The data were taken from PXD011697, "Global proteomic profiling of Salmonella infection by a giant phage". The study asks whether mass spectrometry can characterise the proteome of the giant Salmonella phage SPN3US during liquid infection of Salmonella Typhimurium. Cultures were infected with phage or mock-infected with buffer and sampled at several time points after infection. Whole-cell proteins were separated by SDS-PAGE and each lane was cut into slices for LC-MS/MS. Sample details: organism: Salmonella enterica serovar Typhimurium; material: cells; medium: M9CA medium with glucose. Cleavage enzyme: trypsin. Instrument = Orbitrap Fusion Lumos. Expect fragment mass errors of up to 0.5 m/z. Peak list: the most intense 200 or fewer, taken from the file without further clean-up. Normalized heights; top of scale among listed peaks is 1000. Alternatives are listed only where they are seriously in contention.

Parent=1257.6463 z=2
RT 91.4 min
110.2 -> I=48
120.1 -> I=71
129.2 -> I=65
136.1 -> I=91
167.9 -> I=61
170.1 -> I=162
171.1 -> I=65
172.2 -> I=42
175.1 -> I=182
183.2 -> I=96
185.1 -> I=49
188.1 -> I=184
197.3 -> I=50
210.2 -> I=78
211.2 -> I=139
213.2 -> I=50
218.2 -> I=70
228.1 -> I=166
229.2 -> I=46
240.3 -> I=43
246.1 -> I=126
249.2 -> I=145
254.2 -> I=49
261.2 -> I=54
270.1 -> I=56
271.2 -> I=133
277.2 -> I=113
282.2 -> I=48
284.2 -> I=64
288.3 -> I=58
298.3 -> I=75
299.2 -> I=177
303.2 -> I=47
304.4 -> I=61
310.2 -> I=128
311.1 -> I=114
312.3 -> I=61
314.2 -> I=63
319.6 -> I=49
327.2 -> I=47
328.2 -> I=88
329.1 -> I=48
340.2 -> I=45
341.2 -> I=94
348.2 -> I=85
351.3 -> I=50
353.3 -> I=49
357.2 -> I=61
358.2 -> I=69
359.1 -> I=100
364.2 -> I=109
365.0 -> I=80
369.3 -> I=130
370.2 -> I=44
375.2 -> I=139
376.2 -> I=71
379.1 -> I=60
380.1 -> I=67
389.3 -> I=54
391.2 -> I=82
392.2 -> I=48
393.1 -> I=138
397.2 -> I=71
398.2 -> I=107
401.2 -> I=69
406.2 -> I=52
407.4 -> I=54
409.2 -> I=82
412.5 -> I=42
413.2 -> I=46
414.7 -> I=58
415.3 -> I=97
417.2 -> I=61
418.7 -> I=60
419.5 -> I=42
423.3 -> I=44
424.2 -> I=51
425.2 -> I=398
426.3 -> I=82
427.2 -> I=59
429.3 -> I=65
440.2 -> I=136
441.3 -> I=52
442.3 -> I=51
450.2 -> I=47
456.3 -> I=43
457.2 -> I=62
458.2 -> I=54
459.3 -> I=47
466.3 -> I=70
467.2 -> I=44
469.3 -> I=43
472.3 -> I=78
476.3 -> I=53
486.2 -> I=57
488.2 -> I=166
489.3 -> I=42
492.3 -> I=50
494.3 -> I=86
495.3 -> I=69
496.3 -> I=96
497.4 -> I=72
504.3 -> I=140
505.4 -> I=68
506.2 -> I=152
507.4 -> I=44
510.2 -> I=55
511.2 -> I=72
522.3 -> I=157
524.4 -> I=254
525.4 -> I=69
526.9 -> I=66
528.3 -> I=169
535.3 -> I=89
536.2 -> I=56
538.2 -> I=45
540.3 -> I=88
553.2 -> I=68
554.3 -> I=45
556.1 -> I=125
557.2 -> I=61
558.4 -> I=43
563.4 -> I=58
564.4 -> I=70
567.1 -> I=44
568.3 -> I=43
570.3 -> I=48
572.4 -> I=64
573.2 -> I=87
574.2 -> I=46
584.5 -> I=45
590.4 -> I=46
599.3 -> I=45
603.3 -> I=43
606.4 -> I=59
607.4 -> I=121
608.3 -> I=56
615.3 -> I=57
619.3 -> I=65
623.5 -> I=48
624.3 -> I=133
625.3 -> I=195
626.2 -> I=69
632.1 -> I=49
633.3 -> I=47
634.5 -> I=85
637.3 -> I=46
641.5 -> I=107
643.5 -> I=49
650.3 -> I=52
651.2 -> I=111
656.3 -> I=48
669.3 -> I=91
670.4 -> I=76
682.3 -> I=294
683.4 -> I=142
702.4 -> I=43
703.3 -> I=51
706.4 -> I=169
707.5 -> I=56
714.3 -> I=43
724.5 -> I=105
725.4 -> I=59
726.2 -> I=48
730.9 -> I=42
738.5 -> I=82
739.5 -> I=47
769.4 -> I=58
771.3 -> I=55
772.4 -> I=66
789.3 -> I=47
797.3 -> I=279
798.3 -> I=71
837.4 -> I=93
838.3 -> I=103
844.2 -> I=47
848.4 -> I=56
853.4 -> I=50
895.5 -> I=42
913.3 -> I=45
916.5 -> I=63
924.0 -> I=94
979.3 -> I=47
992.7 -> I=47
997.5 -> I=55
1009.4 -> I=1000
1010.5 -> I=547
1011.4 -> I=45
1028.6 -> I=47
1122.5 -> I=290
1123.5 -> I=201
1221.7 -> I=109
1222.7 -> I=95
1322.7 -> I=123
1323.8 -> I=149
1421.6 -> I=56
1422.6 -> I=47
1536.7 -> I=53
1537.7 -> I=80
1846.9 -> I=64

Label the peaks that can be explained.
ion	m/z
y1 +R	175.1
y3 +GH	369.3
y4 +A	440.2
y5 +I	553.2
y6 +E	682.3
y7 +D	797.3
y9 +PD	1009.4
y10 +I	1122.5
y11 +V	1221.7
y12 +T	1322.7
y14 +DV	1536.7
b2 +LY	277.2
b3 +S	364.2
b5 +SA	522.3
b6 +F	669.3
y5-H2O	535.3
b5-H2O	504.3
b6-H2O	651.2
a2	249.2
a5	494.3
imm. F	120.1
imm. Y	136.1
y3 isotope	370.2
y4 isotope	441.3
y6 isotope	683.4
y7 isotope	798.3
y9 isotope	1010.5
y10 isotope	1123.5
y11 isotope	1222.7

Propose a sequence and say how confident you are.
LYSSAFPLVDVTVIPDDEIAGHR - very high

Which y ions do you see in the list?
y1, y3, y4, y5, y6, y7, y9, y10, y11, y12 and y14.

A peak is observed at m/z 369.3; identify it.
m/z 369.3 is y3: the last 3 residues (GHR), charge 1+.